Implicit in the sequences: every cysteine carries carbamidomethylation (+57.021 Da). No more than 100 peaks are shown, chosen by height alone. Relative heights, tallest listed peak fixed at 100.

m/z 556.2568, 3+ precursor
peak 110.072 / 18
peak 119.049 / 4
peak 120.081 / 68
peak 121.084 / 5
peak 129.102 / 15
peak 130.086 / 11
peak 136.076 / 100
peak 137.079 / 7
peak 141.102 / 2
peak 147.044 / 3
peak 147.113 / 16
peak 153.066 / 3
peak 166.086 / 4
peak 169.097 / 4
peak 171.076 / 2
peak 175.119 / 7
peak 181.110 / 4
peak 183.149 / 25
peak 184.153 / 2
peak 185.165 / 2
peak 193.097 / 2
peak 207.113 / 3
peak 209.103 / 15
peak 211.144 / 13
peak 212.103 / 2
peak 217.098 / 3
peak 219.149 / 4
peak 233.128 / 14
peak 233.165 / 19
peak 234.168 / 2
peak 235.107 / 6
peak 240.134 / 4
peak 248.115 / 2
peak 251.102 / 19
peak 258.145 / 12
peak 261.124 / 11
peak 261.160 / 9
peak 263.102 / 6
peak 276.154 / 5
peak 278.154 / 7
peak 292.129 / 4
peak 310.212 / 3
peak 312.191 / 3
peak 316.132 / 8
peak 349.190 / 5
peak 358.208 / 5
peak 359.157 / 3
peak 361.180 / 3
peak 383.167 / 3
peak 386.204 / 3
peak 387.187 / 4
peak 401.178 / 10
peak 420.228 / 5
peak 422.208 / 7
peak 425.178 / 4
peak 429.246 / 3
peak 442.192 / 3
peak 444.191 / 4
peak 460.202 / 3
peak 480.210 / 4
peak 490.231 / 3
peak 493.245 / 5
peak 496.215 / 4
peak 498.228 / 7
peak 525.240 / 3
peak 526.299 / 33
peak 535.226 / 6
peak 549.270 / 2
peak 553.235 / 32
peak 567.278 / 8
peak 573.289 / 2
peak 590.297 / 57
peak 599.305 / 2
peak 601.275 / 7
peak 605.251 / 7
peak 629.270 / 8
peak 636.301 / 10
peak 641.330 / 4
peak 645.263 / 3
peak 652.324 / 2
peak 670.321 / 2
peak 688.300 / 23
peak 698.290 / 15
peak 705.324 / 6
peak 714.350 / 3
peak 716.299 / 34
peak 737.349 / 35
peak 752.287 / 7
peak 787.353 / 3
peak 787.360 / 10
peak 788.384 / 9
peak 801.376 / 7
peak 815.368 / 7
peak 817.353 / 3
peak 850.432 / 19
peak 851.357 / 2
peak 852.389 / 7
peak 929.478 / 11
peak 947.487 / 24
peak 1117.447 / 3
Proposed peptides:
- HASEAGYVFDPAM[Oxidation]QK - 99%
Modifications: oxidation on M13
Formula: C73H107N19O24S
Theoretical neutral mass: 1665.7457 Da
Matched intensity: 57%
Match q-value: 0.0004
Residues the ladder does not order: H1-A2, S3-E4, M13-Q14
Labelled peaks:
- 147.11: y_1
- 422.21: y_3
- 493.25: y_4
- 590.30: y_5
- 705.32: y_6
- 852.39: y_7
- 209.10: b_2
- 425.18: b_4
- 496.22: b_5
- 553.24: b_6
- 716.30: b_7
- 815.37: b_8
- 129.10: y_1-H2O
- 130.09: y_1-NH3
- 258.15: y_2-NH3
- 358.21: y_3-CH4SO
- 429.25: y_4-CH4SO
- 526.30: y_5-CH4SO
- 641.33: y_6-CH4SO
- 688.30: y_6-NH3
- 535.23: b_6-H2O
- 698.29: b_7-H2O
- 181.11: a_2
- 525.24: a_6
- 141.10: internal-PA-CO
- 169.10: internal-PA
- 235.11: internal-FD-CO
- 263.10: internal-FD
- 292.13: internal-AGY
- 316.13: internal-PAM[Oxidation]
- 359.16: internal-ASEA
- 444.19: internal-PAM[Oxidation]Q
- 110.07: Imm-H
- 120.08: Imm-F
- 136.08: Imm-Y
- 121.08: Imm-F isotope
- 137.08: Imm-Y isotope

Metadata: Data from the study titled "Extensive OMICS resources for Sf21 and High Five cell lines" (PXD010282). Organisms in this study: Spodoptera frugiperda and Trichoplusia ni. Experimental condition: strain: Sf21; material: cells; extract: tryptic peptides, high pH reversed-phase prefractionated; method: MaxQuant Andromeda peak list, HCD FTMS. The peptides result from digestion with trypsin. Peaks come from MaxQuant's processed lists, in which most multiply charged fragments are given as 1+.